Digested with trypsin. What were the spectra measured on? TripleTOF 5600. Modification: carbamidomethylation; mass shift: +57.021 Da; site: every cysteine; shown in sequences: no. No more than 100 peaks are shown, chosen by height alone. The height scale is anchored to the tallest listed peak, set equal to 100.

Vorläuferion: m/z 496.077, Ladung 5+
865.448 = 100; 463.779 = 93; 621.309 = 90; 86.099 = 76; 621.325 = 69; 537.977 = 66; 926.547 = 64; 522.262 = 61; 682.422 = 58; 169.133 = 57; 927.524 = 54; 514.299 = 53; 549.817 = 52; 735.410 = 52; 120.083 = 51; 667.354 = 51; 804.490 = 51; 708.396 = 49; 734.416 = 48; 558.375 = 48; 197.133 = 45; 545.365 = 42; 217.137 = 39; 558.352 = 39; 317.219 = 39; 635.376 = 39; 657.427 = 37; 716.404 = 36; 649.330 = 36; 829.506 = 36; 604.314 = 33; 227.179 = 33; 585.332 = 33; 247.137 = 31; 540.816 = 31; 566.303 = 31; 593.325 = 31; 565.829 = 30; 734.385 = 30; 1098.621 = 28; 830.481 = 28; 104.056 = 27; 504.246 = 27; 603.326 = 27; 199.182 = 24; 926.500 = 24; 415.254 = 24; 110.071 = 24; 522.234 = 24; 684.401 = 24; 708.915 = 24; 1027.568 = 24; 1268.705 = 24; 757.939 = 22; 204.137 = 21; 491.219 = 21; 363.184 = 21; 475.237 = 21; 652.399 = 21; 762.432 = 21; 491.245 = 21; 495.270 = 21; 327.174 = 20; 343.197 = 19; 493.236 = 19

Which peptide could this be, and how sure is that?
#1 KYETVIMPVFGIATPFHIATIK (firm, 99%)

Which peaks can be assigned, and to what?
  545.37 y_5
  682.42 y_6
  829.51 y_7
  415.25 y_7 2+
  926.55 y_8
  463.78 y_8 2+
  514.30 y_9 2+
  343.20 y_9 3+
  1098.62 y_10
  549.82 y_10 2+
  708.40 y_13 2+
  757.94 y_14 2+
  537.98 y_15 3+
  522.26 b_4
  621.33 b_5
  734.42 b_6
  865.45 b_7
  540.82 y_10-H2O 2+
  504.25 b_4-H2O
  716.40 b_6-H2O
  593.33 a_5
  475.24 internal MPVF
  495.27 internal PFHI
  667.35 internal PFHIAT
  86.10 L/I immonium
  110.07 H immonium
  120.08 F immonium

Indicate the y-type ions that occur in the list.
y5, y6, y7, y8, y9, y10, y13, y14 and y15.

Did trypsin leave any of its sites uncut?
1 found, after K1.